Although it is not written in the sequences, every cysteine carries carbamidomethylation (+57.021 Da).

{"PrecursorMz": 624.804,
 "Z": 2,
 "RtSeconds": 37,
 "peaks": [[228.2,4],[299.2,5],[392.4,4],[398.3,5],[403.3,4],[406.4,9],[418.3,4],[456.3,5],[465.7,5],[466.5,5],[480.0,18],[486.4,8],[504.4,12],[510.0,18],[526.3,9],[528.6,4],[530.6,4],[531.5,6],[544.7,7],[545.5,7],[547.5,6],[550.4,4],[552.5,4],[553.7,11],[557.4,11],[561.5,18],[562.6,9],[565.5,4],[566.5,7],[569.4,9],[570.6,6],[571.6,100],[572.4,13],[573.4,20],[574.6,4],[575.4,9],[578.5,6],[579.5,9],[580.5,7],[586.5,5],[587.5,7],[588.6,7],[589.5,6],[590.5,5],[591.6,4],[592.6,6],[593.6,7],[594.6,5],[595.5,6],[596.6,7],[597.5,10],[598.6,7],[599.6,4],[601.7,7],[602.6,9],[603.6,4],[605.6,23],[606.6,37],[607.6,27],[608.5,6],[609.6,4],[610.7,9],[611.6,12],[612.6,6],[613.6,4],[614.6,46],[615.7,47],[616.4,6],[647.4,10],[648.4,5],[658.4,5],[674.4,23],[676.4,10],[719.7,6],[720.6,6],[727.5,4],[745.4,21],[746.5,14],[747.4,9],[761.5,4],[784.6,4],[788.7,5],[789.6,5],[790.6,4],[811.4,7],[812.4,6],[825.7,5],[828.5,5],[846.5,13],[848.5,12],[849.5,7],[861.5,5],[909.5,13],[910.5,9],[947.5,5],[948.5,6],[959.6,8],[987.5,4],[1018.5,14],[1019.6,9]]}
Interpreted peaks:
* 573.4 = y5
* 674.4 = y6
* 745.4 = y7
* 846.5 = y8
* 553.7 = y10(2+)
* 403.3 = b4
* 504.4 = b5
* 575.4 = b6
* 676.4 = b7
* 987.5 = b10
* 727.5 = y7-H2O
* 828.5 = y8-H2O
* 486.4 = b5-H2O
* 557.4 = b6-H2O
* 658.4 = b7-H2O
* 615.7 = precursor-H2O(2+)
* 574.6 = y5 13C
Leading candidate: AAM[Oxidation]LTATPDVDK (confident)
PTMs: oxidation on M3 | Formula: C52H89N13O20S | Theoretical neutral mass: 1247.6068 Da | Backbone bonds with an ion: 6 of 11 | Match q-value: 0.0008 | Order not fixed by the main ion series: M3-L4, P8-V10, D11-K12

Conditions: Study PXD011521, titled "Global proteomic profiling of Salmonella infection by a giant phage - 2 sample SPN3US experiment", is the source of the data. Protease for the digest: trypsin. Analysis was carried out on LTQ Orbitrap Velos. Expect fragment mass errors of up to 0.5 m/z.